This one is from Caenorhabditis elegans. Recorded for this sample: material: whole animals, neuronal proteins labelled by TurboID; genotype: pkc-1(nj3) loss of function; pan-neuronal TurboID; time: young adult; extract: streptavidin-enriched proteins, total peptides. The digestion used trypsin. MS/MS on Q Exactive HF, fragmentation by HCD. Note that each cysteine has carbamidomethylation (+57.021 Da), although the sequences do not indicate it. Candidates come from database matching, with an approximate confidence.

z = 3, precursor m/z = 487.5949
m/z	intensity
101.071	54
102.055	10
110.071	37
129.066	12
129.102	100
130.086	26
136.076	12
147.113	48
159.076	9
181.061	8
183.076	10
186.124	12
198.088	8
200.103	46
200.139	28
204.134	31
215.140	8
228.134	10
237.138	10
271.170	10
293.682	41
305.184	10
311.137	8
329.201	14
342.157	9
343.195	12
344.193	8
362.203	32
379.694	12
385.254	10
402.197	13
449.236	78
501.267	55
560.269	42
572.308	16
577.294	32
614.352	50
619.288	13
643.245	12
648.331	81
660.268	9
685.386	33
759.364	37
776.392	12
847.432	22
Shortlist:
- TGKDVIAQAQSGTGK: 99%
Modifications: none
Molecular formula: C60H105N19O23
Calculated monoisotopic mass: 1459.7631 Da
Mass error: -0.1 ppm
Intensity explained: 75%
Bond coverage: 12 of 14
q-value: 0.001
From protein: Eukaryotic initiation factor 4A (inf-1, P27639)
Organism: Caenorhabditis elegans
Measured neutral mass: 1459.763 Da
Peptide ends: one end was not made by the enzyme
Order not shown by the fragments: T1-G2, K3-D4
Fragment matches:
101.07	imm. Q
129.10	y1-H2O
130.09	y1-NH3
147.11	y1
159.08	b2
186.12	y2-H2O
200.10	internal-AQ
204.13	y2
305.18	y3
343.20	b7^2
344.19	y4-H2O
362.20	y4
379.69	y8-H2O^2
402.20	b4
449.24	y5
501.27	b5
560.27	y6-NH3
577.29	y6
614.35	b6
648.33	y7
685.39	b7
759.36	y8-NH3
776.39	y8
847.43	y9